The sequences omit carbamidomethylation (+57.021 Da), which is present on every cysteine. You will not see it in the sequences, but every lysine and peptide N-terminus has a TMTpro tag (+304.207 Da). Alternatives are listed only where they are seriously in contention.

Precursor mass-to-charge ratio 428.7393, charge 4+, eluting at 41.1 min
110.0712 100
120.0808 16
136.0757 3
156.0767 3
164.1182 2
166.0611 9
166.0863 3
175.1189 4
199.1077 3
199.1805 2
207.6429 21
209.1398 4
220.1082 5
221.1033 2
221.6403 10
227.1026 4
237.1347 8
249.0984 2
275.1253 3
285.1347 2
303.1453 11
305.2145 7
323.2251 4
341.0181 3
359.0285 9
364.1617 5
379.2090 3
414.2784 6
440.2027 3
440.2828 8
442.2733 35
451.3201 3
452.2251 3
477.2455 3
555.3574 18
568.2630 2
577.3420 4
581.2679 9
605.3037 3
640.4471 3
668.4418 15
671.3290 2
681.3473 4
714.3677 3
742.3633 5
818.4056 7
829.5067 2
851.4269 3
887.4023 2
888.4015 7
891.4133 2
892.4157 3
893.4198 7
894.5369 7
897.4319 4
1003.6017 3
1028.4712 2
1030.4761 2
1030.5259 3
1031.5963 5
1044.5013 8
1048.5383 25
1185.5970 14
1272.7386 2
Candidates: {"HLLPEHIQHHF": "99%"}
Mods: only the fixed ones | Elemental formula: C74[13C]7H119N21[15N]2O18 | Explained intensity: 61% | Neutral mass: 1710.928 Da | Cleavage: one end was not made by the enzyme
Annotation:
110.0712	H immonium
442.2733	b1
555.3574	b2
120.0808	F immonium
668.4418	b3
303.1453	y2
221.6403	b1 2+
1044.5013	y8
305.2145	tag ion
818.4056	y6
894.5369	b5
414.2784	a1
1031.5963	b6
364.1617	int(PEH)
742.3633	int(PEHIQH)
227.1026	int(PE)
681.3473	y5
199.1077	int(PE-CO)
605.3037	int(PEHIQ)
1003.6017	a6
379.2090	int(HIQ)
440.2027	y3
166.0863	y1
275.1253	int(HH)
477.2455	int(LPEH)
640.4471	a3
1272.7386	b8
285.1347	y2-H2O
568.2630	y4

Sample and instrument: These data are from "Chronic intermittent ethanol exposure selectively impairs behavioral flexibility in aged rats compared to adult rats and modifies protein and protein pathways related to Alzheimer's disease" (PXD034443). Organism: Rattus norvegicus. The sample: material: hippocampus; time: young adult (8 weeks old at start); tmt mix: ethanol gavage and water gavage rats; fraction: 3. The digest was prepared with trypsin. Spectra from Q Exactive HF.